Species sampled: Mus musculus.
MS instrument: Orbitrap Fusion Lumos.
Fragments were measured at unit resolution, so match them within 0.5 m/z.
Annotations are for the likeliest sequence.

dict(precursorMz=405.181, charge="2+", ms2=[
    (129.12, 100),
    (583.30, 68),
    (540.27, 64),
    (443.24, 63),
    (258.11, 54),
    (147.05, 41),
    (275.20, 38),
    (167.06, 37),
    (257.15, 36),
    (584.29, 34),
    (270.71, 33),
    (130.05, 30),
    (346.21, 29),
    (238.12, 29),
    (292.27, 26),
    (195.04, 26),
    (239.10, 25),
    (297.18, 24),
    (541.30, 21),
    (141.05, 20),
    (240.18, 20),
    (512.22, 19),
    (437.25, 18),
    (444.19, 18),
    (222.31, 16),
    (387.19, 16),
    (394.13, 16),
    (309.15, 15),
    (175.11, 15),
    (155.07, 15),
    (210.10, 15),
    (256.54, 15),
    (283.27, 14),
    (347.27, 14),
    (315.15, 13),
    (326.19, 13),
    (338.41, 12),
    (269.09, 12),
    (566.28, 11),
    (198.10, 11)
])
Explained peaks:
y1: 147.05
y2: 275.20
y3: 346.21
y4: 443.24
y4²⁺: 222.31
b2: 129.12
y2-H2O: 257.15
y5-H3PO4: 512.22
y6-H3PO4: 583.30
b4-H3PO4: 269.09
b6-H3PO4: 437.25
y4 isotope: 444.19
y6-H3PO4 isotope: 584.29
Call: GAAS(+79.97)PAQK [almost certain]
Modified residues: phosphorylation on S4 | Intensity explained: 45% | Cleavages seen: 5 of 7 | Protein match: Microtubule-associated protein tau (Mapt, P10637) | Position in protein: 448-455 | Order taken from the database: G1-A2, A3-S4